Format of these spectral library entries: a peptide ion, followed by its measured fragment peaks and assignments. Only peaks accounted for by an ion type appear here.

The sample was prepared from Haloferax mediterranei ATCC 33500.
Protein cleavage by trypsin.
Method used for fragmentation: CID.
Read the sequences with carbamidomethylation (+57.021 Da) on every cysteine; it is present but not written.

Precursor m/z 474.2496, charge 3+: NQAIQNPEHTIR
70.063 | 42 immonium P / 84.044 | 27 immonium E-H2O / 86.098 | 39 immonium L/I / 87.055 | 83 a(1) / 101.070 | 22 immonium Q /
110.071 | 50 immonium H / 226.082 | 33 b(2)-NH3 / 243.107 | 100 b(2) / 288.204 | 16 y(2) / 314.146 | 58 b(3) /
488.758 | 26 y(8)-H2O 2+ / 489.247 | 27 y(8)-NH3 2+ / 497.755 | 52 y(8) 2+ / 526.319 | 17 y(4) / 554.300 | 78 y(9) 2+ /
589.816 | 56 y(10) 2+ / 590.322 | 81 y(10) 2+ iso1 / 637.336 | 14 y(5)-H2O / 644.850 | 18 y(11)-H2O 2+ / 752.397 | 35 y(6) /
866.442 | 14 y(7)
Confidence in the match: almost certain

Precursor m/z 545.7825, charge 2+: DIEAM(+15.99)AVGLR
84.044 | 20 immonium E-H2O / 86.095 | 26 immonium L/I / 102.055 | 25 immonium E / 104.051 | 30 immonium M / 201.122 | 100 a(2) /
229.117 | 32 b(2) / 331.686 | 15 y(6) 2+ / 345.223 | 31 y(3) / 358.164 | 11 b(3) / 422.718 | 11 y(8)-H2O 2+ /
431.728 | 16 y(8) 2+ / 444.295 | 35 y(4) / 515.330 | 19 y(5) / 662.364 | 12 y(6) / 733.398 | 18 y(7) /
862.445 | 34 y(8)
Confidence in the match: almost certain